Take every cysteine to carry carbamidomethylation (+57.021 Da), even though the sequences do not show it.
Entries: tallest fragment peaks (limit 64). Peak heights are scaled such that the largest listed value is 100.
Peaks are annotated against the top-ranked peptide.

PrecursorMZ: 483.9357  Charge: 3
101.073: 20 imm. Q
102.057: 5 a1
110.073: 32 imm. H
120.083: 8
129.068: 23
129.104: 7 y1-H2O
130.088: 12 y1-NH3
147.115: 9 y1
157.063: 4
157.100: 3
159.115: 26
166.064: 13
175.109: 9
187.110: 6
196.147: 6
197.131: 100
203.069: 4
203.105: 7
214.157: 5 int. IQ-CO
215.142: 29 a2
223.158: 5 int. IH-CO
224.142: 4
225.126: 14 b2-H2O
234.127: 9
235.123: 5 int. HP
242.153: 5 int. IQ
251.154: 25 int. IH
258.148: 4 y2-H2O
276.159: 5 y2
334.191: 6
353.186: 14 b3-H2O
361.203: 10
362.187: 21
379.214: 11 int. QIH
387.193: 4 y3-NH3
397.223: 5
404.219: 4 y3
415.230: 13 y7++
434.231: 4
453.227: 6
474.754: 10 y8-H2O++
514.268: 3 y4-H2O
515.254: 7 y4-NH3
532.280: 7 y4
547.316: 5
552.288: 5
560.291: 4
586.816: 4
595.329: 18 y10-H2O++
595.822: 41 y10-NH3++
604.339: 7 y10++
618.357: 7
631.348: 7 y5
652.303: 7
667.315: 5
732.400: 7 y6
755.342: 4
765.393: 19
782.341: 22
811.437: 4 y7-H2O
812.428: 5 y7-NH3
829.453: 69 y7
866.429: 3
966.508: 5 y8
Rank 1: EIQIHPTVQQEK [confident, 99%]
Mods: none
Bond coverage: 9 of 11
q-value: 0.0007
Order not fixed by the main ion series: E1-I2, Q3-I4

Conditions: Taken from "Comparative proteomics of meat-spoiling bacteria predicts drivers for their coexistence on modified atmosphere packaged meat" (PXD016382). Sample conditions: material: bacterial cells; medium: meat simulation medium; time: exponential growth phase. Digestion protease: trypsin. MS instrument: Q Exactive HF-X | fragmentation: HCD.